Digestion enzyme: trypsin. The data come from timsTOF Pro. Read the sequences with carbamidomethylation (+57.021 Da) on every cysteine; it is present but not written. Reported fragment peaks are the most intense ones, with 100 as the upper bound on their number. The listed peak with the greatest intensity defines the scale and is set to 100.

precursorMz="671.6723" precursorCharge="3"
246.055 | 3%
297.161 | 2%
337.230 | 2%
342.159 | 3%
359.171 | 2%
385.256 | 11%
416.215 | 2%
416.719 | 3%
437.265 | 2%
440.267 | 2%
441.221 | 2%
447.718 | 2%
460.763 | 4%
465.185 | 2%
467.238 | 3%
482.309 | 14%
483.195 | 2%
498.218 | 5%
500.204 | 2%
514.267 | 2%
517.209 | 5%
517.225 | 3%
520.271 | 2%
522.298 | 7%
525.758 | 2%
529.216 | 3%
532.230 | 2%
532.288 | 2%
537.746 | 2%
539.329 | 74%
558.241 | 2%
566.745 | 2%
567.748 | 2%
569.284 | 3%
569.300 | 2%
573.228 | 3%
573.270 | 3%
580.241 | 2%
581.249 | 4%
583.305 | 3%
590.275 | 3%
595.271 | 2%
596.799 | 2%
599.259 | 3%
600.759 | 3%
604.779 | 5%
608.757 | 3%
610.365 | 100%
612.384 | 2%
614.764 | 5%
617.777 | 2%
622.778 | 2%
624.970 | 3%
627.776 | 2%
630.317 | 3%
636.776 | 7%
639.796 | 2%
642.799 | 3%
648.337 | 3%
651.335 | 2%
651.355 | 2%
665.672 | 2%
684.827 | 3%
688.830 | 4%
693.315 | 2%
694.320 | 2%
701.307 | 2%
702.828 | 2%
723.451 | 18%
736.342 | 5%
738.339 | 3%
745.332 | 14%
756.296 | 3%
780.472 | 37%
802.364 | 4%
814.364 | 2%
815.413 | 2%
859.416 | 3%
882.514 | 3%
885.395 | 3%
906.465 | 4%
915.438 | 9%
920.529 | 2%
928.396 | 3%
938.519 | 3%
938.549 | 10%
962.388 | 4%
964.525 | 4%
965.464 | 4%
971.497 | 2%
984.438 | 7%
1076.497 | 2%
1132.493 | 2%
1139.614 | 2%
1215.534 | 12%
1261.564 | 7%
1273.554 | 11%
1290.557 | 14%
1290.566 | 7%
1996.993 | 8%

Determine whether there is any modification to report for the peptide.
Modifications to report: none.

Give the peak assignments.
385.256,y3 +PLR
482.309,y4 +P
539.329,y5 +G
610.365,y6 +A
723.451,y7 +L
780.472,y8 +G
938.549,y10 +GT
517.225,b4
745.332,b6 +LD
915.438,b8 +LG
1132.493,b10 +CG
566.745,b10++
1290.557,b12 +TG
522.298,y5-NH3
920.529,y10-H2O
569.300,y12-H2O++
1215.534,b11-H2O
636.776,b12-H2O++
693.315,b13-H2O++
665.672,prec-H2O+++

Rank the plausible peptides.
FTHMLDLGCGTGLAGPPLR 0.99

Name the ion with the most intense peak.
m/z 610.365 corresponds to y6, i.e. the last 6 residues (AGPPLR), charge 1+.

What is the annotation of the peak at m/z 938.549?
m/z 938.549, ion y10, the last 10 residues (GTGLAGPPLR), charge 1+.

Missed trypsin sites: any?
None.